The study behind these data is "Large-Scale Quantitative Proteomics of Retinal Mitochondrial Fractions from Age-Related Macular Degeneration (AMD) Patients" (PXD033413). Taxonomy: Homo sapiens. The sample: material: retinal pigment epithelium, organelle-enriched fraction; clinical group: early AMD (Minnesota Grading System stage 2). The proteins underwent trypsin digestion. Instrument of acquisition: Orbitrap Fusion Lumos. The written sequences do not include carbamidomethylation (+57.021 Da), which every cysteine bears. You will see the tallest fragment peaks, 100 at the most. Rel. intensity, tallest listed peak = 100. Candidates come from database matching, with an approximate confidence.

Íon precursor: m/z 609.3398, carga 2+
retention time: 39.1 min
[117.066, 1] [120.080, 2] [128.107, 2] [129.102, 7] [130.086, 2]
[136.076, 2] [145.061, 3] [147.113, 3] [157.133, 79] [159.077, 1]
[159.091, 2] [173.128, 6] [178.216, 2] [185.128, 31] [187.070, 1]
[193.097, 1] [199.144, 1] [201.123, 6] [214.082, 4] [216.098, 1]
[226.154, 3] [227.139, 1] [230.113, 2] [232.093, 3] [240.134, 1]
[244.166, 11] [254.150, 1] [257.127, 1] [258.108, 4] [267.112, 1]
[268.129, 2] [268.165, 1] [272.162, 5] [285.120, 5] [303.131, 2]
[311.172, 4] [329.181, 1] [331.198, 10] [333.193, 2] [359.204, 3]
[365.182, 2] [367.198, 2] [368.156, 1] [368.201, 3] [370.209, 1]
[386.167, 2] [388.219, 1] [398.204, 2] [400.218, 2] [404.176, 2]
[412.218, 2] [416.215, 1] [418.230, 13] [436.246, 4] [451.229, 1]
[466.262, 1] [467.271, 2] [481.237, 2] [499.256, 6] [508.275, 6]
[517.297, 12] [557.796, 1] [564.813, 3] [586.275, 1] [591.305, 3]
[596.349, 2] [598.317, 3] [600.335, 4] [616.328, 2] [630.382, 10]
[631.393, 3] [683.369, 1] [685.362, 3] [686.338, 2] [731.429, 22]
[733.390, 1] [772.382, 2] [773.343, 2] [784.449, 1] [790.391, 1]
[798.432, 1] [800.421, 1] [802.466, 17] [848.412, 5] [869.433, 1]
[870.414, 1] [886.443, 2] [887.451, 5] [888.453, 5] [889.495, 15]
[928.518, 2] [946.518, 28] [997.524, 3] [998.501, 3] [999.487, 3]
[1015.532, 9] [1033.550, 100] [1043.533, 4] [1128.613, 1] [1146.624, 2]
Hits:
1) ALSGSATLVSSPK [almost certain]
Modified residues: none | Elemental formula: C52H92N14O19 | Precursor mass error: -1.0 ppm | Bonds covered: 11 of 12 | Stretches of unproven order: A1-L2
Ion assignments:
mz,ion
1033.550,y11
157.133,a2
185.128,b2
946.518,y10
731.429,y7
802.466,y8
889.495,y9
418.230,y4
517.297,y5
244.166,y2
630.382,y6
331.198,y3
1015.532,y11-H2O
129.102,y1-H2O
201.123,int(LS)
508.275,y11-H2O++
173.128,int(LS-CO)
272.162,b3
600.335,precursor-H2O++
436.246,y9-H2O++
311.172,b4-H2O
214.082,int(SGS-H2O)
147.113,y1
232.093,int(SGS)
226.154,y2-H2O
145.061,int(SG)
564.813,y12-H2O++
398.204,b5-H2O
928.518,y10-H2O
303.131,int(SGSA)
130.086,y1-NH3
400.218,y4-H2O
216.098,int(GSA)
254.150,b3-H2O
416.215,b5
227.139,y2-NH3
388.219,a5
329.181,b4
683.369,b8-H2O
117.066,int(SG-CO)
784.449,y8-H2O
159.077,int(SA)